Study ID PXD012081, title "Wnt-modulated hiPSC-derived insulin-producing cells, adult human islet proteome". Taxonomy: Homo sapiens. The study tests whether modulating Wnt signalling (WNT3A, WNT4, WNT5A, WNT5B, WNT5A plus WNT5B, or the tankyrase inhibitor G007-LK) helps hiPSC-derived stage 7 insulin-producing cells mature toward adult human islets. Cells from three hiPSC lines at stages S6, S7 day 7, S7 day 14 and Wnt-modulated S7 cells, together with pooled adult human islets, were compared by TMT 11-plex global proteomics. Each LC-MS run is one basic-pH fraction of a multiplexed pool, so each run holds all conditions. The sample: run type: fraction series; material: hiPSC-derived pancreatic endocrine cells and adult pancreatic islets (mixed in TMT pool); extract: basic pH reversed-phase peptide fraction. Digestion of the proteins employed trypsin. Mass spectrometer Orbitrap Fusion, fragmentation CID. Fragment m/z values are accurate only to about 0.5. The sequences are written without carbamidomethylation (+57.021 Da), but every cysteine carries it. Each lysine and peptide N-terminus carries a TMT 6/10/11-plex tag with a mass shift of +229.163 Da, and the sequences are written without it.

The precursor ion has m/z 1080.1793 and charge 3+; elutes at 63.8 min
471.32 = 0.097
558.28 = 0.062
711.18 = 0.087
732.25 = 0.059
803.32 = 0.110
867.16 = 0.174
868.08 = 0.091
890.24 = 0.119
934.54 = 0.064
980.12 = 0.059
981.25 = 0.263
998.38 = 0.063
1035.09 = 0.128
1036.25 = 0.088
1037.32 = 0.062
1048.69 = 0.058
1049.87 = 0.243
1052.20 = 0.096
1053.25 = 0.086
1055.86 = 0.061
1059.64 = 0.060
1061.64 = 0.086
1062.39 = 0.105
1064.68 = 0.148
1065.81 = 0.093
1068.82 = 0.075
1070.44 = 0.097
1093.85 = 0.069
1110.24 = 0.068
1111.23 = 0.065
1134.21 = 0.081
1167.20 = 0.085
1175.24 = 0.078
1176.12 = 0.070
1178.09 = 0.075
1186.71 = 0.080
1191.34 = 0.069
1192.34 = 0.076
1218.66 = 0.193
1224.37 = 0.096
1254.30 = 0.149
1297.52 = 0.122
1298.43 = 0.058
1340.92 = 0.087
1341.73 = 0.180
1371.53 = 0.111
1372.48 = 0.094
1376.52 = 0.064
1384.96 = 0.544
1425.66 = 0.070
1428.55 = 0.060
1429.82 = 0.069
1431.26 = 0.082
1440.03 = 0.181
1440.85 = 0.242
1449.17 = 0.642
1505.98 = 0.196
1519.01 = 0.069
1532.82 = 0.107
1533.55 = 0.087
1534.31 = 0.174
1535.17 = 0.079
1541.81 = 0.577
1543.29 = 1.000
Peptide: LQSSSASYGGGFGGGSCQLGGGR(me)GVSTCSTR
Conf.: 80%
Matched peaks: y6+ = 711.18, y8+ = 867.16, y19++ = 934.54, y24++ = 1175.24, y25++ = 1218.66, y26++ = 1254.30, y27++ = 1297.52, y28++ = 1340.92, y29++ = 1384.96, b2+ = 471.32, b3+ = 558.28, b5+ = 732.25, b6+ = 803.32, b7+ = 890.24, b11+ = 1224.37, b12+ = 1371.53, b13+ = 1428.55, b23++ = 1186.71, b30++ = 1532.82, y12-NH3+ = 1191.34, y22-H2O++ = 1055.86, y8+ iso1 = 868.08, b12+ iso1 = 1372.48